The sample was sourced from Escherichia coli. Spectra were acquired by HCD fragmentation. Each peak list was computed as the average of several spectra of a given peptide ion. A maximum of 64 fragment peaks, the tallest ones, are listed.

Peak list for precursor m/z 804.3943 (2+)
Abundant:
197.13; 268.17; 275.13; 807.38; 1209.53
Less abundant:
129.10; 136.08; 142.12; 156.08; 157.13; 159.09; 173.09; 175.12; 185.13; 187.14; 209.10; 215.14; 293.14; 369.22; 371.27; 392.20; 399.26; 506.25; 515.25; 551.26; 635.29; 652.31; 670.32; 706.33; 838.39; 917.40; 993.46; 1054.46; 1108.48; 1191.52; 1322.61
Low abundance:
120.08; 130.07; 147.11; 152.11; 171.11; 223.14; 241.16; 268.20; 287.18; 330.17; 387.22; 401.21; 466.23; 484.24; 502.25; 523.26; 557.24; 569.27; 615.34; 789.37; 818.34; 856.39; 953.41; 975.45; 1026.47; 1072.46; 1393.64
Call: LTAITDWTAENVHH - 0.99
Mods: none
Molecular formula: C71H106N20O23
Calculated mass: 1606.7740 Da
Bonds covered: 12 of 13
Order not shown by the fragments: L1-T2
Peak assignments: y1 (156.08) | y2 (293.14) | y3 (392.20) | y4 (506.25) | y5 (635.29) | y6 (706.33) | y7 (807.38) | y8 (993.46) | y9 (1108.48) | y10 (1209.53) | y11 (1322.61) | y12 (1393.64) | b2 (215.14) | b4 (399.26) | b6 (615.34) | y2-H2O (275.13) | y7-H2O (789.37) | y8-H2O (975.45) | y10-H2O (1191.52) | b2-H2O (197.13) | b3-H2O (268.17) | a2 (187.14) | a4 (371.27) | int(AI-CO) (157.13) | int(TA) (173.09) | int(AI) (185.13) | int(ITD) (330.17) | int(TAIT) (387.22) | int(AITD) (401.21) | W immonium (159.09)